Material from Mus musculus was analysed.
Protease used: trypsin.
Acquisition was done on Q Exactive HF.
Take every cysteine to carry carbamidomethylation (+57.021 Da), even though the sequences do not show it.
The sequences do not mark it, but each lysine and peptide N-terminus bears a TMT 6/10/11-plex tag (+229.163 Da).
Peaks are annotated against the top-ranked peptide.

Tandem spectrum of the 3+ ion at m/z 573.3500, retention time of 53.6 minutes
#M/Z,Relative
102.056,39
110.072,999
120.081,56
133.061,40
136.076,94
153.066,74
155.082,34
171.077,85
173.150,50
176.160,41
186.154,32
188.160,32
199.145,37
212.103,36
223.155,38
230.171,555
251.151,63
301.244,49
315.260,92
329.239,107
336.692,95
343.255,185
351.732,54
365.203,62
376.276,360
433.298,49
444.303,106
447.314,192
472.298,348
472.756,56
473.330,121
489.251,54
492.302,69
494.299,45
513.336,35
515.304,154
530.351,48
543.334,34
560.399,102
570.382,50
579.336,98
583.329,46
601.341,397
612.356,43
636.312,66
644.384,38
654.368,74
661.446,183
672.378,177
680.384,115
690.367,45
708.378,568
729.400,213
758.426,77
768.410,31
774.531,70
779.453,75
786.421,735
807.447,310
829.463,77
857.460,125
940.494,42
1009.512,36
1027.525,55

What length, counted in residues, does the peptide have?
11 residues.

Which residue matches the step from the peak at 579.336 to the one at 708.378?
gap=129.042; residue=glutamate (E); residue mass=129.043

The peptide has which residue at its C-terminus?
Lysine, symbol K.

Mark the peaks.
mz,ion
102.056,imm E
110.072,imm H
136.076,imm Y
230.171,tag ion
301.244,a1+
329.239,b1+
376.276,y1+
447.314,y2+
472.756,b6++
492.302,b2+
560.399,y3+
579.336,b3+
661.446,y4+
680.384,a4+
690.367,b4-H2O+
708.378,b4+
774.531,y5+
779.453,a5+
807.447,b5+

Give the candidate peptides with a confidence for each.
VYSEVHLTLAK
Conf.: almost certain, 99%

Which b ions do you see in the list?
b1, b2, b3, b4, b5 and b6.

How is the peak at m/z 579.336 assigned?
The peak at m/z 579.336 is b3+: the first 3 residues (VYS), charge 1+.

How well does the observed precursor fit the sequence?
From the calculated m/z, 573.3466, an error of +5.9 ppm follows.

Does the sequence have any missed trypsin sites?
Missed sites: 0.